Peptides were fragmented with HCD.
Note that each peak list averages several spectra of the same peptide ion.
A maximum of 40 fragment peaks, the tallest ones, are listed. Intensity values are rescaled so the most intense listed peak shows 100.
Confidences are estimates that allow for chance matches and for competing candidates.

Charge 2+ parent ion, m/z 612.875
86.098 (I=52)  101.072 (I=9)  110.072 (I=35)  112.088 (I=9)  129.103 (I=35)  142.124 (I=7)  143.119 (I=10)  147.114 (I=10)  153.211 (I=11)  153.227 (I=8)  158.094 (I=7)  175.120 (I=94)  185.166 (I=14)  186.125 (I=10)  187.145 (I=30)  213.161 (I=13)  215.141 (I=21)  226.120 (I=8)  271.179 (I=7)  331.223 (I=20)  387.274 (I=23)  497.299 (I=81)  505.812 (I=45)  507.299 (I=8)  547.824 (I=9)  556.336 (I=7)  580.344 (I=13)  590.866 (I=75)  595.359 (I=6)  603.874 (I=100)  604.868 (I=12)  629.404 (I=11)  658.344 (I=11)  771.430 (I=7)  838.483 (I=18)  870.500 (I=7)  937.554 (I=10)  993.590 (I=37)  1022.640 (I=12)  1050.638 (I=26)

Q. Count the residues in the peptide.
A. Its length is 10 residues.

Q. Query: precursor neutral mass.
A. 1223.735 Da. Working: subtract the proton mass 1.00728 from the m/z, then multiply by 2.

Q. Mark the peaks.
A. 175.120 [y1] | 387.274 [y3] | 629.404 [y5] | 505.812 [y8++] | 556.336 [y9++] | 215.141 [b2] | 838.483 [b7] | 937.554 [b8] | 1050.638 [b9] | 158.094 [y1-NH3] | 271.179 [y2-NH3] | 993.590 [y8-NH3] | 497.299 [y8-NH3++] | 547.824 [y9-NH3++] | 187.145 [a2] | 1022.640 [a9] | 603.874 [precursor-H2O++] | 185.166 [internal VL-CO] | 213.161 [internal VL] | 226.120 [internal PQ] | 86.098 [imm(L/I)] | 101.072 [imm(Q)] | 112.088 [imm(R-NH3)]

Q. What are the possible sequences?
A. LTPQRLEVLR
Estimated confidence: near certain, 99%

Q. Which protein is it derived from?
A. Zinc uptake regulation protein (zur, P0AC51), residues 24 to 33.

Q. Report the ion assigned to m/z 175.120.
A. The ion y1 accounts for m/z 175.120: the last residue (R), charge 1+.

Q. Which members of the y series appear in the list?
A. y1, y3, y5, y8 and y9.

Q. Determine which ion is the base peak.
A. At m/z 603.874 the ion is precursor-H2O++, which denotes the whole peptide after loss of water.